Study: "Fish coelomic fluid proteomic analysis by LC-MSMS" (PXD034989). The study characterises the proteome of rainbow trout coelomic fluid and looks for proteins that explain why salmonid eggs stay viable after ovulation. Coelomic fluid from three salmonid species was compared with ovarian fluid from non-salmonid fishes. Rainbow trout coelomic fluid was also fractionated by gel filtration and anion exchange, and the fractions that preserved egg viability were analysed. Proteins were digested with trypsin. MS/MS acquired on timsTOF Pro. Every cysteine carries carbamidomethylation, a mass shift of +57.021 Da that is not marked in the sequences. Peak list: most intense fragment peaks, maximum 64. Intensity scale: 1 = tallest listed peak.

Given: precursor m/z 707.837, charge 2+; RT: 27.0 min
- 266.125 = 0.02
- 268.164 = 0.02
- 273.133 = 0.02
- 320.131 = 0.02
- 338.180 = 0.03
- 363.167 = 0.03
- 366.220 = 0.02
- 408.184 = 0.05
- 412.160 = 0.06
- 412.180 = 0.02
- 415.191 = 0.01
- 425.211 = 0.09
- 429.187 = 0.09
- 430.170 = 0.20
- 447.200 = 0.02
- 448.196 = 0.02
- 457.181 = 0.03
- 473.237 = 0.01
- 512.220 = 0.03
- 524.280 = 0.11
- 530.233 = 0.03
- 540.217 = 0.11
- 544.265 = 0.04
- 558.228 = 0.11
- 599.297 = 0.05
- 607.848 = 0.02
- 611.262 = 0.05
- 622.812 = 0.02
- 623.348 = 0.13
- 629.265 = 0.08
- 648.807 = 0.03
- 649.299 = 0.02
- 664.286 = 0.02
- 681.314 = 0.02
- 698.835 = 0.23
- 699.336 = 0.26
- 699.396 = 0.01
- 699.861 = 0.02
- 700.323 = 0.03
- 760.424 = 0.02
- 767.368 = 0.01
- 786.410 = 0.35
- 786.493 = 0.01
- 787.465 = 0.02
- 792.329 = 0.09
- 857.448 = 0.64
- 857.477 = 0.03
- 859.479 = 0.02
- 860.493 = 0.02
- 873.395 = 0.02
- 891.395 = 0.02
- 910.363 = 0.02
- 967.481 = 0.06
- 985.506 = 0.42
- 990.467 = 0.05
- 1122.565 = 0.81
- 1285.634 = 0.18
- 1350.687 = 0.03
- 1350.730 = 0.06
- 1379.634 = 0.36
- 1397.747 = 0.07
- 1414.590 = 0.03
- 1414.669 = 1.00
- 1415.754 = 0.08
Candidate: EYHQAYVVSYR
Conf.: confident, 99%
Modified residues: none
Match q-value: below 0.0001
Protein: Alpha-2-macroglobulin isoform X1 (LOC106612536, A0ABM3FAW8)
Protein positions: 708-718
Residues whose order the peaks leave open: Y10-R11
What each peak is: 266.125 internal HQ, 338.180 y2, 363.167 internal QAY, 408.184 y3-NH3, 412.160 b3-H2O, 425.211 y3, 429.187 internal YHQ, 430.170 b3, 524.280 y4, 530.233 a4, 540.217 b4-H2O, 558.228 b4, 623.348 y5, 629.265 b5, 698.835 precursor-H2O++, 699.336 precursor-H2O++ iso1, 786.410 y6, 792.329 b6, 857.448 y7, 891.395 b7, 985.506 y8, 990.467 b8, 1122.565 y9, 1285.634 y10, 1414.669 precursor